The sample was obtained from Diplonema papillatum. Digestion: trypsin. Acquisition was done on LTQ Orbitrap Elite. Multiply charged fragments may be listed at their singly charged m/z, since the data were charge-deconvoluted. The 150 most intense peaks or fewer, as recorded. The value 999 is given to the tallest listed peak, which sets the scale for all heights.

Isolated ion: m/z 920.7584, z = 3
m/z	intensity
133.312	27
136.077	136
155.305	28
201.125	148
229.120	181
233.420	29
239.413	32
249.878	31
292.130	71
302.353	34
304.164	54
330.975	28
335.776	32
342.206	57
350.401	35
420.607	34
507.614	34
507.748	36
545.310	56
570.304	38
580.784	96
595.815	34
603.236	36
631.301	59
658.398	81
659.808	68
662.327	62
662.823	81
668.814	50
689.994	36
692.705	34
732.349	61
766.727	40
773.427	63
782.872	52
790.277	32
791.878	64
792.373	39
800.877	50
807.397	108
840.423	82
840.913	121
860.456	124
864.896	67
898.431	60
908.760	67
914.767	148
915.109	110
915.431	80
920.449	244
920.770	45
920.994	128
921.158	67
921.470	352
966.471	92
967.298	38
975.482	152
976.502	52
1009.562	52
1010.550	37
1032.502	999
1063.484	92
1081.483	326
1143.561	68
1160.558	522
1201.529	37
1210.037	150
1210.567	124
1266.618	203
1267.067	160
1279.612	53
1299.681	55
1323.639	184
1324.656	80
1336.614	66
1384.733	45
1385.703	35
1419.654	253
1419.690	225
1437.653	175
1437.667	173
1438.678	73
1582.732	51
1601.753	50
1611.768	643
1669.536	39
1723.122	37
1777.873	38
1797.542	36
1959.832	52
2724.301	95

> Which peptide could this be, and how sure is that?
EVISDEHGVDPTGTYQGDSDLQLER - 0.99

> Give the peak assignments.
1032.502: y9 | 1160.558: y10 | 1081.483: b10 | 1419.654: b14-H2O | 1266.618: y23++ | 1323.639: y11 | 229.120: b2 | 1437.653: b14 | 975.482: y8 | 1210.037: y22++ | 201.125: a2 | 914.767: p-H2O+++ | 136.077: Imm-Y | 860.456: y7 | 840.913: y15++ 13C | 915.109: p-H2O+++ 13C | 580.784: y10++ | 1063.484: b10-H2O | 966.471: b9 | 840.423: y15++ | 662.823: y11++ 13C | 658.398: y5 | 915.431: p-H2O+++ 13C2 | 1324.656: y11 13C | 1438.678: b14 13C | 292.130: int. YQ | 659.808: b13-H2O++ | 1143.561: y10-NH3 | 864.896: b16++ | 1336.614: b13 | 791.878: y14++ | 773.427: y6 | 662.327: y11++ | 732.349: y13-H2O++ | 631.301: b12-H2O++ | 342.206: b3 | 545.310: y4 | 304.164: y2 | 1279.612: b12 | 782.872: y14-H2O++ | 1582.732: y14 | 668.814: b13++ | 800.877: b15++ | 920.770: p+++ | 792.373: y14++ 13C | 1201.529: y22-NH3++ | 507.748: y9-H2O++

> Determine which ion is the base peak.
Ion y9 is the peak at m/z 1032.502: the last 9 residues (GDSDLQLER), charge 1+.

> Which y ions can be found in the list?
y2, y4, y5, y6, y7, y8, y9, y10, y11, y14, y15, y22 and y23.

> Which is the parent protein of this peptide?
Tubulin beta chain (Btub, D9YM19), residues 15 to 39.